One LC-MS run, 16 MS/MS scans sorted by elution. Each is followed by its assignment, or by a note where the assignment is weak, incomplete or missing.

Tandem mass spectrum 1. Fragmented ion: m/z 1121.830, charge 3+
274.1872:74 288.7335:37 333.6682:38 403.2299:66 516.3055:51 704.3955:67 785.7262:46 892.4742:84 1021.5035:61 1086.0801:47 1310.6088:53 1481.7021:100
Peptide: SDNESKNDTVSSNSSNNTGNSTTETSSTLEVR as its M+1 isotope
Estimated confidence: unlikely
Could also be: SDNESKNDTVSSNSSN(deam)NTGNSTTETSSTLEVR [unlikely]; SDNESKNDTVSSN(deam)SSNNTGNSTTETSSTLEVR [unlikely]; SDNESKN(deam)DTVSSNSSNNTGNSTTETSSTLEVR [unlikely]
Observed mass: 3362.468 Da (M+1 peak)
Peak labels (best match): 274.1872 (y2) | 403.2299 (y3) | 516.3055 (y4) | 704.3955 (y6) | 892.4742 (y8) | 1021.5035 (y9) | 1481.7021 (y14)

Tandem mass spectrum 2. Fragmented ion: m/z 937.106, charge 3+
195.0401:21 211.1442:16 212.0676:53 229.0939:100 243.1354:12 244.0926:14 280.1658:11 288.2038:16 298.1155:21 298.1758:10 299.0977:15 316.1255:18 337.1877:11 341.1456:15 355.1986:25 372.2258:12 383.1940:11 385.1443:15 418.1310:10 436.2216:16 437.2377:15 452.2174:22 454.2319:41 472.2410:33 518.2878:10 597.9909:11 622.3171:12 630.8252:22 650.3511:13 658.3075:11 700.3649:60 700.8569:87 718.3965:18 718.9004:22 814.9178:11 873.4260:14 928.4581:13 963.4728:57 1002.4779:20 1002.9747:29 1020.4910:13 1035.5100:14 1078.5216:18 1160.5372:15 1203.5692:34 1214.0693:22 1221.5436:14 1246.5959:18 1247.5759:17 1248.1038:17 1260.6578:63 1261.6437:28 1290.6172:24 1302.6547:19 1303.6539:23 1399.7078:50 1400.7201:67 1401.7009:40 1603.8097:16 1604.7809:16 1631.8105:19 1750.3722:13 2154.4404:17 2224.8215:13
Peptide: NNSSSSNIENELEEPKETTEGTELR as its M+2 isotope
Estimated confidence: probable
Observed mass: 2808.296 Da (M+2 peak)
Peak labels: 212.0676 (b2-NH3) | 229.0939 (b2) | 288.2038 (y2) | 298.1155 (b3-H2O) | 299.0977 (b3-NH3) | 316.1255 (b3) | 337.1877 (internal EPK-H2O) | 355.1986 (internal EPK) | 385.1443 (b4-H2O) | 518.2878 (y4) | 622.3171 (y11-NH3++) | 630.8252 (y11++) | 1002.4779 (y17++) | 1002.9747 (y17++ iso1) | 1035.5100 (y9) | 1246.5959 (y22++) | 1260.6578 (y11) | 1631.8105 (y14)

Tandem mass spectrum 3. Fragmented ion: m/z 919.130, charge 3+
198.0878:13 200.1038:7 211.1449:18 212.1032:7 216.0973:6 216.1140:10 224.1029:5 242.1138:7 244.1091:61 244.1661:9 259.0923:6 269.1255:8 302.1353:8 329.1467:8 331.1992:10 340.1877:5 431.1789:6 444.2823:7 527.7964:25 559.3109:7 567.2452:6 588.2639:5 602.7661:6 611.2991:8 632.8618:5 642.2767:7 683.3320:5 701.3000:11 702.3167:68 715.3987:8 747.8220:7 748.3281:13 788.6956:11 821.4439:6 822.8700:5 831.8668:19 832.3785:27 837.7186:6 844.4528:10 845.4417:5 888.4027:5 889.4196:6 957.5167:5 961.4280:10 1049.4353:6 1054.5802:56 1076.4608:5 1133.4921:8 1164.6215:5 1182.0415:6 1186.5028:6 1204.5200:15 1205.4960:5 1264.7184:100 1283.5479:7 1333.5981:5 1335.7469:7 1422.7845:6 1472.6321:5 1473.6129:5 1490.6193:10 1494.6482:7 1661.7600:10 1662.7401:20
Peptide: TAEEMKAAEN(deam)GAQSAPLPLEGVDISPK as its M+1 isotope
Estimated confidence: probable
Observed mass: 2754.368 Da (M+1 peak)
Peak labels: 198.0878 (internal QS-H2O) | 200.1038 (internal AQ) | 211.1449 (internal PL) | 216.0973 (internal QS) | 244.1661 (y2) | 259.0923 (internal EE) | 302.1353 (b3) | 331.1992 (y3) | 340.1877 (internal PLE) | 431.1789 (b4) | 444.2823 (y4) | 527.7964 (y10++) | 559.3109 (y5) | 567.2452 (b11++) | 602.7661 (b12++) | 632.8618 (y12++) | 701.3000 (b14-H2O++) | 715.3987 (y7) | 832.3785 (b8) | 844.4528 (y8) | 957.5167 (y9) | 961.4280 (b9) | 1054.5802 (y10) | 1076.4608 (b10) | 1133.4921 (b11) | 1186.5028 (b12-H2O) | 1204.5200 (b12) | 1264.7184 (y12) | 1335.7469 (y13) | 1422.7845 (y14) | 1472.6321 (b15-H2O) | 1473.6129 (b15-NH3)

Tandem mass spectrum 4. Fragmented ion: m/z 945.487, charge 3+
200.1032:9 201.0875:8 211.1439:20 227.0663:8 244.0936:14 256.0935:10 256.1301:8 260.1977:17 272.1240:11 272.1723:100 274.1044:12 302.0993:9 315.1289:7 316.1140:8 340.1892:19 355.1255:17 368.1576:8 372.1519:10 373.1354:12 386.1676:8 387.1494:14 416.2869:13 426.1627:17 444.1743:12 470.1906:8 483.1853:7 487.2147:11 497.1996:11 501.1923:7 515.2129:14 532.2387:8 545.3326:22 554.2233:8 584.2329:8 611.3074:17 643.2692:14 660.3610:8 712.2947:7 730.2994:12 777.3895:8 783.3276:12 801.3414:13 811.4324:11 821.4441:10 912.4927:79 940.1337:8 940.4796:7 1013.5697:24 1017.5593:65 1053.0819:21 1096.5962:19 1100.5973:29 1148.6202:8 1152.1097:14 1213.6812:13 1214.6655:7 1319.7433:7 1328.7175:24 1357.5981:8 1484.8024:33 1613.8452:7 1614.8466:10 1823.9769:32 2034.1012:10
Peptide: AAEN(deam)GAQSAPLPLEGVDISPKQDEGVLK
Estimated confidence: probable
Observed mass: 2833.439 Da
Peak labels: 200.1032 (internal AQ) | 201.0875 (internal AE) | 211.1439 (internal PL) | 244.0936 (internal QD) | 256.1301 (internal SAP) | 260.1977 (y2) | 272.1240 (b3) | 302.0993 (internal EN(deam)G) | 316.1140 (internal AEN(deam)) | 340.1892 (internal PLE) | 355.1255 (internal QDE-H2O) | 372.1519 (internal N(deam)GAQ) | 373.1354 (internal QDE) | 387.1494 (b4) | 416.2869 (y4) | 426.1627 (b5-H2O) | 444.1743 (b5) | 487.2147 (a6) | 497.1996 (b6-H2O) | 515.2129 (b6) | 545.3326 (y5) | 611.3074 (internal PLEGVD) | 643.2692 (b7) | 660.3610 (y6) | 712.2947 (b8-H2O) | 730.2994 (b8) | 783.3276 (b9-H2O) | 801.3414 (b9) | 912.4927 (y17++) | 1013.5697 (y9) | 1017.5593 (y19++) | 1053.0819 (y20++) | 1096.5962 (y21++) | 1100.5973 (y10) | 1152.1097 (y22-NH3++) | 1213.6812 (y11) | 1328.7175 (y12) | 1484.8024 (y14) | 1613.8452 (y15) | 1614.8466 (y15 iso1) | 1823.9769 (y17) | 2034.1012 (y19)

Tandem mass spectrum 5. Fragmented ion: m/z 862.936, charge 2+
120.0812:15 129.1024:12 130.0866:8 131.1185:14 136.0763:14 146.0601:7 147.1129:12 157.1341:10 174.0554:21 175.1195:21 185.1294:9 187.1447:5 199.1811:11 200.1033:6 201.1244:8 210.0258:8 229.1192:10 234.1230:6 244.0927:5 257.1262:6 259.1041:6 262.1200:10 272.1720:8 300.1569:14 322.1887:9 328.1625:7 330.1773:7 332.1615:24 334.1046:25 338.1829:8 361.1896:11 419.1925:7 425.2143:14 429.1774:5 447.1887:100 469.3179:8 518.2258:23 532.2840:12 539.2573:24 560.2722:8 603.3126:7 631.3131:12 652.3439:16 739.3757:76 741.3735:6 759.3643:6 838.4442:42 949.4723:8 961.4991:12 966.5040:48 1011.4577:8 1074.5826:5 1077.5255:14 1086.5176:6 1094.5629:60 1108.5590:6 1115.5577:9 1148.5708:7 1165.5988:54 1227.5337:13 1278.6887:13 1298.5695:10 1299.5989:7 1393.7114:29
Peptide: IW(diox)DLAQQVSLNSYR
Estimated confidence: probable
Observed mass: 1723.857 Da
Peak labels: 136.0763 (imm. Y) | 157.1341 (internal LA-CO) | 175.1195 (y1) | 185.1294 (internal LA) | 200.1033 (internal AQ) | 201.1244 (internal SL) | 229.1192 (internal DL) | 257.1262 (internal QQ) | 300.1569 (internal DLA) | 328.1625 (internal AQQ) | 332.1615 (b2) | 334.1046 (internal W(diox)D) | 338.1829 (y2) | 419.1925 (a3) | 425.2143 (y3) | 429.1774 (b3-H2O) | 447.1887 (b3) | 518.2258 (internal W(diox)DLA) | 539.2573 (y4) | 560.2722 (b4) | 603.3126 (a5) | 631.3131 (b5) | 652.3439 (y5) | 739.3757 (y6) | 759.3643 (b6) | 838.4442 (y7) | 949.4723 (y8-NH3) | 966.5040 (y8) | 1094.5629 (y9) | 1148.5708 (y10-NH3) | 1165.5988 (y10) | 1278.6887 (y11) | 1393.7114 (y12)

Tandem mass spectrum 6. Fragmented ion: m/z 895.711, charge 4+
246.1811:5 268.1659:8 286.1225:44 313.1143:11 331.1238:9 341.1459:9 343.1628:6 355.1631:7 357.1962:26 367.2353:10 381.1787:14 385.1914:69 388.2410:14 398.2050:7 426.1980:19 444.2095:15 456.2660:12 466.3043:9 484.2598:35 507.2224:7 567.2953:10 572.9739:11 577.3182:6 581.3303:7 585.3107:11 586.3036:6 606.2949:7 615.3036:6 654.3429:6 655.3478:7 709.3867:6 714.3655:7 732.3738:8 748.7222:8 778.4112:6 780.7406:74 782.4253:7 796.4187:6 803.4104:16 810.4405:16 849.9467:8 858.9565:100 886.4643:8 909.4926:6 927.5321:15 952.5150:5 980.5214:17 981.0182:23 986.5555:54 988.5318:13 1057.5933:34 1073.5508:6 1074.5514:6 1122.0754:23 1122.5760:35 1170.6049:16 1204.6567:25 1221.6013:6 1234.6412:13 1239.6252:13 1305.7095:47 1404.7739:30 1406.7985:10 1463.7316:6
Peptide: SLDGAPIGVVDQSPPGEGSVPGPGVISYTTIQDGRR as its M+1 isotope
Estimated confidence: probable
Observed mass: 3578.815 Da (M+1 peak)
Peak labels: 268.1659 (internal PIG) | 313.1143 (internal DQS-H2O) | 331.1238 (internal DQS) | 341.1459 (internal DGAP) | 343.1628 (internal VDQ) | 355.1631 (b4-H2O) | 367.2353 (internal PIGV) | 381.1787 (internal PPGE) | 388.2410 (y3) | 426.1980 (b5-H2O) | 444.2095 (b5) | 466.3043 (internal PIGVV) | 572.9739 (y16+++) | 581.3303 (internal PIGVVD) | 654.3429 (b7) | 655.3478 (y11++) | 780.7406 (y23+++) | 810.4405 (b9) | 849.9467 (y16-H2O++) | 858.9565 (y16++) | 980.5214 (y19++) | 981.0182 (y19++ iso1) | 1073.5508 (y21++) | 1122.0754 (y22++) | 1122.5760 (y22++ iso1) | 1170.6049 (y23++) | 1239.6252 (b13)

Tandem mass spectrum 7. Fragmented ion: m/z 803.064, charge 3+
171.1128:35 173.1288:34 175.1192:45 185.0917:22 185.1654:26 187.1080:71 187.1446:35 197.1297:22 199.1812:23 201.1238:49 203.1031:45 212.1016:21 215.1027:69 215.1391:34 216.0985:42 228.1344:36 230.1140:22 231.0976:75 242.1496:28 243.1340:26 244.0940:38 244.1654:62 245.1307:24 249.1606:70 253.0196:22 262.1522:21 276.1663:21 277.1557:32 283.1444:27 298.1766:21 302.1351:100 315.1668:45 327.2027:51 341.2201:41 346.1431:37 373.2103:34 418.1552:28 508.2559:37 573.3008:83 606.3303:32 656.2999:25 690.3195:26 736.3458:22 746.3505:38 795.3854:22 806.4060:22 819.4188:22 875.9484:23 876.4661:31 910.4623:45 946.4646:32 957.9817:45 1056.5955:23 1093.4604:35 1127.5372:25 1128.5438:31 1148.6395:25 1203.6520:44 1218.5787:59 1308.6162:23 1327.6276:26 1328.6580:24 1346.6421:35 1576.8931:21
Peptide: DVMFYLETQQQISHLPAETR as its M+1 isotope
Estimated confidence: possible
Could also be: DVMFYLETQQ(deam)QISHLPAETR [unlikely]; DVMFYLETQ(deam)QQISHLPAETR [unlikely]; DVMFYLETQQQ(deam)ISHLPAETR [unlikely]
Observed mass: 2406.170 Da (M+1 peak)
Peak labels (best match): 175.1192 (y1) | 187.1080 (a2) | 215.1027 (b2) | 230.1140 (y4-NH3++) | 276.1663 (y2) | 346.1431 (b3) | 573.3008 (y5) | 806.4060 (y7-NH3) | 819.4188 (y14++) | 875.9484 (y15++) | 910.4623 (y8)

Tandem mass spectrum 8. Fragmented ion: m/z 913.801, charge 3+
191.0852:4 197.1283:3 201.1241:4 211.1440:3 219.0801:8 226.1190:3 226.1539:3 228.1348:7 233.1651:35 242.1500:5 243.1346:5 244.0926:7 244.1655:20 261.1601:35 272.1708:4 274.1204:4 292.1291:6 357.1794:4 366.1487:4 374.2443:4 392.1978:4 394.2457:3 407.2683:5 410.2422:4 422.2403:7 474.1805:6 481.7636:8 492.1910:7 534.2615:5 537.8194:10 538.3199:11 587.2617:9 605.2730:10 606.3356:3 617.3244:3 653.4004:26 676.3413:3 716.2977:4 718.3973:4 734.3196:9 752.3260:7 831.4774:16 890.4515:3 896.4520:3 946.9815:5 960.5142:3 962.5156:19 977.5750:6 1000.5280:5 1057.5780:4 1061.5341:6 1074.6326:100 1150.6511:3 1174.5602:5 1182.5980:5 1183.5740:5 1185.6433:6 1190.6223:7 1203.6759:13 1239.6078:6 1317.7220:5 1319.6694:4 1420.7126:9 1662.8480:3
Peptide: LFLNETQTQ(deam)EITEDIPMKTLNMK as its M+1 isotope
Estimated confidence: likely
Observed mass: 2738.381 Da (M+1 peak)
Peak labels: 233.1651 (a2) | 261.1601 (b2) | 357.1794 (internal LNE) | 374.2443 (b3) | 392.1978 (y3) | 481.7636 (y8++) | 606.3356 (y5) | 617.3244 (b5) | 896.4520 (y15++) | 946.9815 (y16++) | 962.5156 (y8) | 1057.5780 (y9-H2O) | 1061.5341 (y18++) | 1174.5602 (y20-NH3++) | 1190.6223 (y10) | 1239.6078 (y21++) | 1319.6694 (y11) | 1420.7126 (y12) | 1662.8480 (y14)

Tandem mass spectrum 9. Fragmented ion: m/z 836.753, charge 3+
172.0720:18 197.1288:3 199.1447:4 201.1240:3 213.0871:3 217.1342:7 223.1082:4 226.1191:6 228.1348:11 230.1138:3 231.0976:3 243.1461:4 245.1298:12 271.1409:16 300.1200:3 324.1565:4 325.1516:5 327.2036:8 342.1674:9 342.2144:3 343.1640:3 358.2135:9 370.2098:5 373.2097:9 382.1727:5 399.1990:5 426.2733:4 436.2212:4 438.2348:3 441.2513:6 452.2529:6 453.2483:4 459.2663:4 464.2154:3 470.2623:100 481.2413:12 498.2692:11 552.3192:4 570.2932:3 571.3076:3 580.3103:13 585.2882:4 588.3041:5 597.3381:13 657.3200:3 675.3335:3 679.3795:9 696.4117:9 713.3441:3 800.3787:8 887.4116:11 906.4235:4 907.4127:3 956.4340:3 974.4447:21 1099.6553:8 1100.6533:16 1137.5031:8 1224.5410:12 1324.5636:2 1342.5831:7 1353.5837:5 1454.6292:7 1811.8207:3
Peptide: GNVQVVVPFLTESYSSSQDPPEK as its M+1 isotope
Estimated confidence: confident
Observed mass: 2507.237 Da (M+1 peak)
Peak labels: 172.0720 (b2) | 197.1288 (internal VP) | 199.1447 (internal VV) | 213.0871 (internal DP) | 217.1342 (internal PF-CO) | 228.1348 (internal VQ) | 231.0976 (internal TE) | 243.1461 (a3) | 245.1298 (internal PF) | 271.1409 (b3) | 324.1565 (internal PPE) | 327.2036 (internal VQV) | 358.2135 (internal PFL) | 373.2097 (y3) | 382.1727 (b4-NH3) | 399.1990 (b4) | 426.2733 (internal VQVV) | 452.2529 (y4-H2O) | 470.2623 (y4) | 481.2413 (b5-NH3) | 498.2692 (b5) | 580.3103 (b6-NH3) | 585.2882 (y5) | 588.3041 (internal PFLTE) | 597.3381 (b6) | 675.3335 (internal PFLTES) | 679.3795 (b7-NH3) | 696.4117 (b7) | 713.3441 (y6) | 800.3787 (y7) | 887.4116 (y8) | 906.4235 (y16++) | 956.4340 (y9-H2O) | 974.4447 (y9) | 1137.5031 (y10) | 1224.5410 (y11) | 1353.5837 (y12) | 1454.6292 (y13) | 1811.8207 (y16)

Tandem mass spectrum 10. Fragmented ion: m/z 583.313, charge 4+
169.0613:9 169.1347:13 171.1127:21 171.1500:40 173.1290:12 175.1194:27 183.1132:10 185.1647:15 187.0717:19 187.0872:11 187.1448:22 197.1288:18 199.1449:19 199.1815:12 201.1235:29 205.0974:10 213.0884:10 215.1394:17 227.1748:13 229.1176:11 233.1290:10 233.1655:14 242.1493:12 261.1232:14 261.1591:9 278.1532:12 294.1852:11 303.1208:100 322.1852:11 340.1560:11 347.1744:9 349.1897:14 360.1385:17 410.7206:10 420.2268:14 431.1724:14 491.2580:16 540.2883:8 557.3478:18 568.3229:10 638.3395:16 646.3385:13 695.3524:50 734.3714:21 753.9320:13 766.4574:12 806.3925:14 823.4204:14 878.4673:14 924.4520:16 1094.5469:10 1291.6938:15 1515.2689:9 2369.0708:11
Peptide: VVGFHLLGPNAGEITQGFAAAMK as its M+2 isotope
Estimated confidence: confident
Observed mass: 2329.223 Da (M+2 peak)
Peak labels: 171.1500 (a2) | 199.1449 (b2) | 261.1232 (y2-NH3) | 278.1532 (y2) | 349.1897 (y3) | 420.2268 (y4) | 491.2580 (y5) | 540.2883 (b5) | 638.3395 (y6) | 646.3385 (b13++) | 695.3524 (y7) | 766.4574 (b7) | 806.3925 (y8-NH3) | 823.4204 (y8) | 924.4520 (y9) | 1291.6938 (b13)

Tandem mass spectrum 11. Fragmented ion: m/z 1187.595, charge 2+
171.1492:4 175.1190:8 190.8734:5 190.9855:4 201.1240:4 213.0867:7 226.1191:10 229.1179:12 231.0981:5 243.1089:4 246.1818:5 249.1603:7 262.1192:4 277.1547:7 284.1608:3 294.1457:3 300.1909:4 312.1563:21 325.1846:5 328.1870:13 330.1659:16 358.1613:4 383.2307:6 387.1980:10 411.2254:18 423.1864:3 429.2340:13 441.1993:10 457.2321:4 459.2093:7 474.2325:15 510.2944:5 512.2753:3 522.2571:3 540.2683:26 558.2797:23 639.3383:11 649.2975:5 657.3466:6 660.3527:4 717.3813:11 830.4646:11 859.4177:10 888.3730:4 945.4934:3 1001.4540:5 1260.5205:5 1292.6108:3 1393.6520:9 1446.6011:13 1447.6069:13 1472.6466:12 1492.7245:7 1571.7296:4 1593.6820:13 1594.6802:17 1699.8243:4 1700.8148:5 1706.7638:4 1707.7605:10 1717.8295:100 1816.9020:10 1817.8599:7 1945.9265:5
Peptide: ETVVEVPQVTW(diox)EDIGGLEDVK
Estimated confidence: probable
Observed mass: 2373.175 Da
Peak labels: 201.1240 (internal TV) | 213.0867 (b2-H2O) | 226.1191 (internal PQ) | 229.1179 (internal VE) | 231.0981 (b2) | 246.1818 (y2) | 300.1909 (internal TVV) | 312.1563 (b3-H2O) | 328.1870 (internal VVE) | 330.1659 (b3) | 358.1613 (internal EDI) | 411.2254 (b4-H2O) | 429.2340 (b4) | 457.2321 (internal LEDV) | 540.2683 (b5-H2O) | 558.2797 (b5) | 639.3383 (b6-H2O) | 657.3466 (b6) | 660.3527 (y6) | 717.3813 (y7) | 830.4646 (y8) | 859.4177 (y15++) | 945.4934 (y9) | 1292.6108 (y11) | 1393.6520 (y12) | 1492.7245 (y13) | 1699.8243 (y15-H2O) | 1700.8148 (y15-NH3) | 1717.8295 (y15) | 1816.9020 (y16) | 1945.9265 (y17)

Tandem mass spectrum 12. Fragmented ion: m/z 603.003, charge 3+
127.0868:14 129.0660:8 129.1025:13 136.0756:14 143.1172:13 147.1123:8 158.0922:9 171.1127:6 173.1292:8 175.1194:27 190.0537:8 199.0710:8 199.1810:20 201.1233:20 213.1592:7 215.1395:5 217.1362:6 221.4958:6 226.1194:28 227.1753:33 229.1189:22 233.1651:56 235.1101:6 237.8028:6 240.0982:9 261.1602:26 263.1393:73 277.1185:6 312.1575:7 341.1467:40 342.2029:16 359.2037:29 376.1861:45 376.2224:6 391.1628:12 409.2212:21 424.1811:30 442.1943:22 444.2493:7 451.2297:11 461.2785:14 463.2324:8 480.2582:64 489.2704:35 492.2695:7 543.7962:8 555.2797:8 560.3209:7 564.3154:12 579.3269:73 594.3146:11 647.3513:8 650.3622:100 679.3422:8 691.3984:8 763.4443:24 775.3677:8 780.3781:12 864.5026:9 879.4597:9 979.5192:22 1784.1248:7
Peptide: FLDLIPQDTLAVASFR as its M+1 isotope
Estimated confidence: confident
Observed mass: 1805.987 Da (M+1 peak)
Peak labels: 143.1172 (internal AV-CO) | 158.0922 (y1-NH3) | 171.1127 (internal AV) | 175.1194 (y1) | 199.1810 (internal LI-CO) | 201.1233 (internal LD-CO) | 215.1395 (internal TL) | 226.1194 (internal PQ) | 227.1753 (internal LI) | 229.1189 (internal LD) | 233.1651 (a2) | 235.1101 (internal SF) | 261.1602 (b2) | 341.1467 (internal PQD) | 342.2029 (internal LDL) | 376.1861 (b3) | 409.2212 (y3) | 442.1943 (internal PQDT) | 461.2785 (a4) | 463.2324 (y4-NH3) | 480.2582 (y4) | 489.2704 (b4) | 555.2797 (internal PQDTL) | 579.3269 (y5) | 594.3146 (y11-NH3++) | 650.3622 (y6) | 763.4443 (y7) | 864.5026 (y8) | 979.5192 (y9)

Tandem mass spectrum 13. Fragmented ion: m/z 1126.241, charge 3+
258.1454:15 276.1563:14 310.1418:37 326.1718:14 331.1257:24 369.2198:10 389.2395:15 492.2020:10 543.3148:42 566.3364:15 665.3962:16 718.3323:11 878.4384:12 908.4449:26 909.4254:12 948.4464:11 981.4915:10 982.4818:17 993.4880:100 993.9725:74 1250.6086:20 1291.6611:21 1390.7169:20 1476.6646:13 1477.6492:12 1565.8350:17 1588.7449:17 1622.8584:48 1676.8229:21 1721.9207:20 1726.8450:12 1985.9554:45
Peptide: QTAYYPALLGNVVPPDPETVAASISSESEIEK as its M+1 isotope
Estimated confidence: possible
Observed mass: 3375.701 Da (M+1 peak)
Peak labels: 258.1454 (y2-H2O) | 276.1563 (y2) | 310.1418 (internal PPD) | 389.2395 (y3) | 908.4449 (b8) | 993.4880 (y19++) | 1250.6086 (y12) | 1291.6611 (b12) | 1390.7169 (b13) | 1676.8229 (y16) | 1985.9554 (y19)

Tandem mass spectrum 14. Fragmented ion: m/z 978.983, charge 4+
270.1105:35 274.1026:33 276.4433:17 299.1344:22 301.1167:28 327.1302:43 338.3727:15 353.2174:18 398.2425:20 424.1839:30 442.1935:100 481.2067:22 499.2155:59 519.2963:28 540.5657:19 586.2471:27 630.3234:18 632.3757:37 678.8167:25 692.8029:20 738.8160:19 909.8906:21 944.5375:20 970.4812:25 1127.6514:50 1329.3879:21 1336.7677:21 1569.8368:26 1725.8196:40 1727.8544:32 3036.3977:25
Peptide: MNDAFGDTKFSAVLVEPPPLNLPSAGLSSQELSGPGDGP as its M+1 isotope
Estimated confidence: possible
Could also be: MNDAFGDTKFSAVLVEPPPLN(deam)LPSAGLSSQELSGPGDGP [unlikely]
Observed mass: 3911.903 Da (M+1 peak)
Peak labels (best match): 270.1105 (y3-H2O) | 274.1026 (internal GDT) | 299.1344 (internal SGPG) | 301.1167 (internal NDA) | 327.1302 (y4-H2O) | 424.1839 (y5-H2O) | 442.1935 (y5) | 481.2067 (y6-H2O) | 499.2155 (y6) | 519.2963 (internal PPPLN) | 586.2471 (y7) | 632.3757 (internal PPPLNL) | 1725.8196 (b16)

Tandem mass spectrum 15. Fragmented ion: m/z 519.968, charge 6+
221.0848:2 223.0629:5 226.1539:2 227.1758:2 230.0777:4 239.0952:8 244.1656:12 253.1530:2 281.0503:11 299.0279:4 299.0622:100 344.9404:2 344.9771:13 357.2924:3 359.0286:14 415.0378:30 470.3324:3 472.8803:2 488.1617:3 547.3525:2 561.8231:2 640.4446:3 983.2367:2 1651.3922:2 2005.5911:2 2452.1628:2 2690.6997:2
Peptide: NDEELNKLLGGVTIAQGGVLPNIQAVLLPK as its M+1 isotope
Estimated confidence: possible
Observed mass: 3113.764 Da (M+1 peak)
Peak labels: 226.1539 (y2-H2O) | 230.0777 (b2) | 244.1656 (y2) | 470.3324 (y4) | 488.1617 (b4) | 640.4446 (y6)

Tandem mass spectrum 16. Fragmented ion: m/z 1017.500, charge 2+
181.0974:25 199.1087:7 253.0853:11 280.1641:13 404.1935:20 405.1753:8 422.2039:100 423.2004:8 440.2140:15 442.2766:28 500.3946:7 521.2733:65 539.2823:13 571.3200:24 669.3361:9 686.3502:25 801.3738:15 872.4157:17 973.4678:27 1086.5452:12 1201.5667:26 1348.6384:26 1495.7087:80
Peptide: (fo)-VNPTVFFDITADDEPLGR
Estimated confidence: probable
Observed mass: 2032.985 Da
Peak labels: 181.0974 (internal PT-H2O) | 199.1087 (internal PT) | 422.2039 (b4-H2O) | 440.2140 (b4) | 442.2766 (y4) | 521.2733 (b5-H2O) | 539.2823 (b5) | 571.3200 (y5) | 686.3502 (b6) | 801.3738 (y7) | 872.4157 (y8) | 973.4678 (y9) | 1086.5452 (y10) | 1201.5667 (y11) | 1348.6384 (b12) | 1495.7087 (y13)

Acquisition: Organism of origin: Mus musculus. The study asks how L-2-hydroxyglutarate made by the testis-specific lactate dehydrogenase C affects centromeres and heterochromatin during male meiosis. This dataset compares whole-cell proteomes of FACS-sorted leptotene/zygotene cells with pachytene/diplotene/diakinesis germ cells from reporter mouse testes, with five to six replicates per stage. Proteolytic enzyme: trypsin. Mass spectrometer Q Exactive Plus, fragmentation HCD.